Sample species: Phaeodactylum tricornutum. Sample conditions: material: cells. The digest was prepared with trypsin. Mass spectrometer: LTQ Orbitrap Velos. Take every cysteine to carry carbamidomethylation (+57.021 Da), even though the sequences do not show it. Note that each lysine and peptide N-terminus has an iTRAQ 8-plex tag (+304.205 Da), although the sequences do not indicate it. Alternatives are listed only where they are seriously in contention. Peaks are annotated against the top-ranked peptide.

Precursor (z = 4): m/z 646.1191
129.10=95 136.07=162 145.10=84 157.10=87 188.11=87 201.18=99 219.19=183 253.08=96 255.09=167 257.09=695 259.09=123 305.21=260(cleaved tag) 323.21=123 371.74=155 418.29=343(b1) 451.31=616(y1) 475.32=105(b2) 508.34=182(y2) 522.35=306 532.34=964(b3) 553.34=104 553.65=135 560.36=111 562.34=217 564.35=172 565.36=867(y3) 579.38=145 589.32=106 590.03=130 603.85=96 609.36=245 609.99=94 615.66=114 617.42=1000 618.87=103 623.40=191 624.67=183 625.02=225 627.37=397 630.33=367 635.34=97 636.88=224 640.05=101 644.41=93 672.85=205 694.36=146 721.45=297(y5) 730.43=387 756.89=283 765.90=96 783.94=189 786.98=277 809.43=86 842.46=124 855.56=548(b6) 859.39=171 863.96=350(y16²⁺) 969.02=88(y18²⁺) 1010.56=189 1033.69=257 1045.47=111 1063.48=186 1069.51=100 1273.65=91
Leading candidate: IGGIPIPGASFGVGGEFGVGGK
Match probability: 0.90
PTMs: only the fixed ones | Precursor error: -2.0 ppm | Intensity explained: 32% | Source protein: Uncharacterized protein (PHATRDRAFT_34815, B7FWS1) | Protein's organism: Phaeodactylum tricornutum | Neutral mass: 2580.447 Da